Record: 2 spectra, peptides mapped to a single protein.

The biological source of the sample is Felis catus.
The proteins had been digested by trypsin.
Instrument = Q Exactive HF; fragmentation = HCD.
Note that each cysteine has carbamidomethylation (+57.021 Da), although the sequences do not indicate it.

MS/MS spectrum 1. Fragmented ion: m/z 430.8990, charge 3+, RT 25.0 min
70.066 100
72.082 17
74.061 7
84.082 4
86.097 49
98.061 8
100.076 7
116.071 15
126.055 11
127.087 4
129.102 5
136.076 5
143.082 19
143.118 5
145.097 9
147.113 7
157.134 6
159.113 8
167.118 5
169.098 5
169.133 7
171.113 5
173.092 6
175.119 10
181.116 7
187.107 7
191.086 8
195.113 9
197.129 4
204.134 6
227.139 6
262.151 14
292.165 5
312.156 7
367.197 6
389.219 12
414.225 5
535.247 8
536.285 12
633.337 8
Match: ATPPPPPPPTYR
Conf.: 99%
Runners-up: none close
Assignments: imm. P 70.07 | imm. T 74.06 | imm. Y 136.08 | a2+ 145.10 | b2+ 173.09 | y1+ 175.12 | internal PPP 292.17 | b4+ 367.20 | internal PPPP 389.22 | y7++ 414.23 | y4+ 536.29 | y5+ 633.34

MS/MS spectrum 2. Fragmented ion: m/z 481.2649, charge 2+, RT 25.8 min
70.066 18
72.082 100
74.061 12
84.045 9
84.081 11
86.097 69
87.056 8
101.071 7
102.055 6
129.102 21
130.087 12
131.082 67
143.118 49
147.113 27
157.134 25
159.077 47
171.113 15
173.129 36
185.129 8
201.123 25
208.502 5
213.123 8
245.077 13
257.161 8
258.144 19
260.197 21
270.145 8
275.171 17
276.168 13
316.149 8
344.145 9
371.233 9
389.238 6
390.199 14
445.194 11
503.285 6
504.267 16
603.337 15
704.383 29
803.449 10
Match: SAVTVDELK
Conf.: 99%
Runners-up: none close
Assignments: imm. V 72.08 | imm. T 74.06 | imm. E-H2O 84.05 | imm. K-NH3 84.08 | imm. L/I 86.10 | imm. E 102.06 | y1-H2O+ 129.10 | y1-NH3+ 130.09 | a2+ 131.08 | internal AV-CO 143.12 | y1+ 147.11 | b2+ 159.08 | internal AV 171.11 | internal VT-CO 173.13 | internal VT 201.12 | internal DE 245.08 | b3+ 258.14 | y2+ 260.20 | internal TVD 316.15 | internal VDE 344.15 | y3-H2O+ 371.23 | y3+ 389.24 | internal TVDE 445.19 | y4+ 504.27 | y5+ 603.34 | y6+ 704.38 | y7+ 803.45

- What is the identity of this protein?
  SH3-containing GRB2-like protein 3-interacting protein 1 (SGIP1, A0ABI7Z037).

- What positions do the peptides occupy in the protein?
  SAVTVDELK (159-167), ATPPPPPPPTYR (435-446).

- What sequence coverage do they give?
  21 of 854 residues (2%).